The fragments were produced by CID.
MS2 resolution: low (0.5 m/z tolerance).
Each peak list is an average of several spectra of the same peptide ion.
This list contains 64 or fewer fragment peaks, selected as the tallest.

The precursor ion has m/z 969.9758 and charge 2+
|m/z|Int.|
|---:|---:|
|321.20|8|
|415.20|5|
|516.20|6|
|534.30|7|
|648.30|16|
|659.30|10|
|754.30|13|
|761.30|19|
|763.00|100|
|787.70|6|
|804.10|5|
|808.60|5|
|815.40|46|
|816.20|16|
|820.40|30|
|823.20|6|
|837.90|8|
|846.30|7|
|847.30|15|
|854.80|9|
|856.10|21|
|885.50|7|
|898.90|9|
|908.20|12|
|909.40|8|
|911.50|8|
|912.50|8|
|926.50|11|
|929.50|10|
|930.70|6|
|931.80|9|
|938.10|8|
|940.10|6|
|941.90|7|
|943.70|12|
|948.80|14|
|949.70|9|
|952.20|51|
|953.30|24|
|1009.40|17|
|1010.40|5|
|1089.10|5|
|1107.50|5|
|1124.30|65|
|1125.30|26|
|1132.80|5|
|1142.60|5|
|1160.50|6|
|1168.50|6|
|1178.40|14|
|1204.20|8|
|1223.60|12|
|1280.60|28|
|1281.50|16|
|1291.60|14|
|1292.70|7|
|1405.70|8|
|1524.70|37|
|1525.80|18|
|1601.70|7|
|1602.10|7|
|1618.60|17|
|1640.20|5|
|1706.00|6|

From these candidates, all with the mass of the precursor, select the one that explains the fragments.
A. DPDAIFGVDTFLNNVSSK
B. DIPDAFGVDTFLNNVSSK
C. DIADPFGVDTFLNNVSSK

Candidate C.

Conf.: 99%
Marked peaks: [(321.20, "y3+"), (534.30, "y5+"), (648.30, "y6+"), (761.30, "y7+"), (908.20, "y8+"), (1009.40, "y9+"), (1124.30, "y10+"), (1223.60, "y11+"), (1280.60, "y12+"), (1524.70, "y14+"), (763.00, "y14++"), (820.40, "y15++"), (856.10, "y16++"), (415.20, "b4+"), (659.30, "b6+"), (815.40, "b8+"), (1178.40, "b11+"), (1291.60, "b12+"), (1405.70, "b13+"), (1618.60, "b15+"), (516.20, "y5-H2O+"), (1107.50, "y10-NH3+"), (1160.50, "b11-H2O+"), (1601.70, "b15-NH3+"), (912.50, "y17++ or b9-H2O+"), (1010.40, "y9+ isotope"), (1125.30, "y10+ isotope"), (1281.50, "y12+ isotope"), (1292.70, "b12+ isotope"), (1525.80, "y14+ isotope")]